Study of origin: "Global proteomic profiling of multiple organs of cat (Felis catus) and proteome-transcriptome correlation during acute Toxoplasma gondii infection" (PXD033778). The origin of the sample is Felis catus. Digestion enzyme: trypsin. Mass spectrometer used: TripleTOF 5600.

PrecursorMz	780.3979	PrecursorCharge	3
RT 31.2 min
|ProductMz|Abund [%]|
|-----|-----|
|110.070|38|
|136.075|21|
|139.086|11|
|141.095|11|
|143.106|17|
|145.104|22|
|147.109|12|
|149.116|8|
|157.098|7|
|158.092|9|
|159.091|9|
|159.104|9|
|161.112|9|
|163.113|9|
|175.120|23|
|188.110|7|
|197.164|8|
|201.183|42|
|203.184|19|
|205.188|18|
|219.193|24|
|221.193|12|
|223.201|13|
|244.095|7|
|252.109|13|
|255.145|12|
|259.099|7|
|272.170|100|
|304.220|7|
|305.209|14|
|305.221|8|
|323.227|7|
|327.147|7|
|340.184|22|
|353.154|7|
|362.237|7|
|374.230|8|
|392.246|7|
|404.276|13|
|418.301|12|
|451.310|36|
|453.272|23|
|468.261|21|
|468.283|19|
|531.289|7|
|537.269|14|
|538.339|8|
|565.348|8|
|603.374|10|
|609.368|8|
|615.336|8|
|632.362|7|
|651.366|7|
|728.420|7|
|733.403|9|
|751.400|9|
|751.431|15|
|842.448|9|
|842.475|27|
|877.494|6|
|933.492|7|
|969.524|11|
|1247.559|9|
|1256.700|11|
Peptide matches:
* (+304.21)-YFLNHIDQTTTWQDPR (prob. 90%)
Modifications: an iTRAQ 8-plex tag on the N-terminus; Theoretical neutral mass: 2338.1649 Da; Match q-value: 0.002; Protein's organism: Felis catus; Neutral mass: 2338.172 Da
Fragment assignments: 110.070 = immonium H, 136.075 = immonium Y, 158.092 = y1-17, 159.091 = immonium W, 175.120 = y1, 255.145 = y2-17, 272.170 = y2, 305.209 = cleaved tag, 468.283 = b1, 615.336 = b2, 728.420 = b3, 842.475 = b4, 1247.559 = y10